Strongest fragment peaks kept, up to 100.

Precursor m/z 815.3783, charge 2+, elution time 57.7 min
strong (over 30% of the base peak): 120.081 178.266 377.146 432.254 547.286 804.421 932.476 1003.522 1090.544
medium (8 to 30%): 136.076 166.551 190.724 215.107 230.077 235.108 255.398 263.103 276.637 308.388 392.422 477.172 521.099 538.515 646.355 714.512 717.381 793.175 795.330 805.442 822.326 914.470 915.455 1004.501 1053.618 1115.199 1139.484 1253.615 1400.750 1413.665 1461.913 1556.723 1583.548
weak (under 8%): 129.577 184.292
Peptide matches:
#1 FDNYSAQSAVDGRTV | 0.99
Elemental formula: C69H104N20O26
Precursor mass error: -0.6 ppm
Intensity explained: 61%
Cleavages seen: 10 of 14
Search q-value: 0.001
Protein's organism: Homo sapiens
Precursor neutral mass: 1628.742 Da
Order not shown by the fragments: F1-D2, G12-V15
Identified fragments:
1090.544 → y11
804.421 → y8
432.254 → y4
1003.522 → y10
120.081 → immonium F
932.476 → y9
377.146 → b3
547.286 → y5
263.103 → b2
717.381 → y7
646.355 → y6
1253.615 → y12
230.077 → int(DN)
915.455 → y9-NH3
235.108 → a2
136.076 → immonium Y
914.470 → y9-H2O

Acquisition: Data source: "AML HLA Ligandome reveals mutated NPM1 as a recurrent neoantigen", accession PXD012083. Origin (species): Homo sapiens. Sample details: clinical group: acute myeloid leukemia; extract: HLA-bound peptides (immunoprecipitation). Which protease was used? None; the peptides were measured undigested. Acquired with HCD fragmentation.